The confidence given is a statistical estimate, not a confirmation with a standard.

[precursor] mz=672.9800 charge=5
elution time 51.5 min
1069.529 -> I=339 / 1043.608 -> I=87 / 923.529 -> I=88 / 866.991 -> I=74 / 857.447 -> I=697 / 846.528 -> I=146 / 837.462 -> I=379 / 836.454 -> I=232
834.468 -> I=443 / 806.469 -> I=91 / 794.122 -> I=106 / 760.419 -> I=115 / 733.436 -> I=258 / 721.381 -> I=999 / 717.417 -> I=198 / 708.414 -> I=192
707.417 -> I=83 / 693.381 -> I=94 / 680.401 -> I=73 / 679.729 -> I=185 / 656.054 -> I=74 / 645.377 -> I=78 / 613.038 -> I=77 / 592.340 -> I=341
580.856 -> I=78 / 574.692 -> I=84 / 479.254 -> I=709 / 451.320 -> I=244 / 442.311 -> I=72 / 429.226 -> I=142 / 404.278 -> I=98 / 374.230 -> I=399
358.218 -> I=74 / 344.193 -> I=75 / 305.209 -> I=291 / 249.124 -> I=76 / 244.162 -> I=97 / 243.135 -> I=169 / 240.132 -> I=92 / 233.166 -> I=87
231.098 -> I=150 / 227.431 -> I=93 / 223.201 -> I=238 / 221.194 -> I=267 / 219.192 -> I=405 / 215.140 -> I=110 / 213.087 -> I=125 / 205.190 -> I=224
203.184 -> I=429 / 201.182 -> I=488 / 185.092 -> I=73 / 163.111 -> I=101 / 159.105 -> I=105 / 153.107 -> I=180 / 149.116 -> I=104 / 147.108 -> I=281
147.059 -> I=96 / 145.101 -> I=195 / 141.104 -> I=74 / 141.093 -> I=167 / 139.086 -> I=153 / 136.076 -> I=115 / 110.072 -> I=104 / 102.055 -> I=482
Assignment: [iTRAQ8plex]-C[Propionamide]LELFTELAEDK[iTRAQ8plex]ENYK[iTRAQ8plex]K[iTRAQ8plex]
Assignment confidence: fairly confident
Mods: an iTRAQ 8-plex tag on the N-terminus, propionamide on C1, an iTRAQ 8-plex tag on K12, an iTRAQ 8-plex tag on K16 and an iTRAQ 8-plex tag on K17 | Elemental formula: C123[13C]28H246N34[15N]4O44S | Backbone bonds with an ion: 14 of 16 | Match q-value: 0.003 | Precursor neutral mass: 3359.864 Da
Labelled peaks:
102.055	E immonium
136.076	Y immonium
305.209	cleaved tag
442.311	y2(2+)
451.320	y1
479.254	b1
574.692	y6(3+)
580.856	y4(2+)
592.340	b2
613.038	y7(3+)
645.377	y5(2+)
656.054	y8(3+)
679.729	y9(3+)
693.381	a3
717.417	y10(3+)
721.381	b3
794.122	y12(3+)
806.469	a4
834.468	b4

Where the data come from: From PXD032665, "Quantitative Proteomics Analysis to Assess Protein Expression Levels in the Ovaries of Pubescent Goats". The sample under study is from Capra hircus. Sample details: strain: Anhui white goat; material: ovary; itraq mix: prepubertal and pubertal ovaries. Digestion was done with trypsin. Data were collected on Q Exactive HF.